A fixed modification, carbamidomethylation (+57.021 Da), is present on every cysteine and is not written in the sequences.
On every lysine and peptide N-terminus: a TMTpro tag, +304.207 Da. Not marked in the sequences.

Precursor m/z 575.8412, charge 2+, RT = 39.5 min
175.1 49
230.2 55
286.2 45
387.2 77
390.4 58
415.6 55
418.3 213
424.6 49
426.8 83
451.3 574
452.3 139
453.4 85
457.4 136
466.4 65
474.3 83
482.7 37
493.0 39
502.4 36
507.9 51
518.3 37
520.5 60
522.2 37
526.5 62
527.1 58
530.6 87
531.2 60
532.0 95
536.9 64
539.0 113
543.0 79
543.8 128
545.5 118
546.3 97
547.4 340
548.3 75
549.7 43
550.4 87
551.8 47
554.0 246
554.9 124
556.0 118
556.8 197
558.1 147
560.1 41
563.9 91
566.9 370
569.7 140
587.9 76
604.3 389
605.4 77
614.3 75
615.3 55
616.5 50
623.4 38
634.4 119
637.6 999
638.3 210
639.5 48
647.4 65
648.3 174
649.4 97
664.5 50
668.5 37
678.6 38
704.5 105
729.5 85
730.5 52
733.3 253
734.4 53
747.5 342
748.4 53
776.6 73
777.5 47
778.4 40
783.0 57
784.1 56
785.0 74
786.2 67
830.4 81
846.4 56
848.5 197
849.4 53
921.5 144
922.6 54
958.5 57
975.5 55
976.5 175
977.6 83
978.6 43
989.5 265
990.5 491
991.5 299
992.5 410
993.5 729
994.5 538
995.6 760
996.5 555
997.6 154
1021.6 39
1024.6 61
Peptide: IESITQR
Est. probability: 98%
Competing matches: none found
Modified residues: only the fixed ones
Formula: C43[13C]7H88N12[15N]2O16
Calculated monoisotopic mass: 1149.6678 Da
Error: +0.0 ppm
Explained intensity: 23%
Precursor neutral mass: 1149.668 Da
Explained peaks: y5 at 604.3 | precursor-H2O 2+ at 566.9 | b4 at 747.5 | b2 at 547.4 | y6 at 733.3 | b1 at 418.3 | b5 at 848.5 | b6 at 976.5 | b3 at 634.4 | b4-H2O at 729.5 | b6 M+1 at 977.6 | b5-H2O at 830.4 | y5 M+1 at 605.4 | y3-NH3 at 387.2 | b2 M+1 at 548.3 | a1 at 390.4 | y6 M+1 at 734.4 | b4 M+1 at 748.4 | b5 M+1 at 849.4 | b4-H2O M+1 at 730.5 | y1 at 175.1 | y2-NH3 at 286.2

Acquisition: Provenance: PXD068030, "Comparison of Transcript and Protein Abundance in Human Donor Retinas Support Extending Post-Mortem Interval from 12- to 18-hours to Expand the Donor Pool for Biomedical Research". organism=Homo sapiens. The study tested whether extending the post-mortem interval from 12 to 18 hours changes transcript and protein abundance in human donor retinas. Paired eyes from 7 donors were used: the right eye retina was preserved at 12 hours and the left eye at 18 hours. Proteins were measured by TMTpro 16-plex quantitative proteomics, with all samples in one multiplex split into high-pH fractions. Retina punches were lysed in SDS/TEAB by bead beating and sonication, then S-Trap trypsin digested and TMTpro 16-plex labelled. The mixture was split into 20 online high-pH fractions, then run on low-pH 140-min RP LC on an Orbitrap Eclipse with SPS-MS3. Protein digestion was performed with trypsin. Data were collected with CID fragmentation on Orbitrap Eclipse. MS2 resolution: low (0.5 m/z tolerance).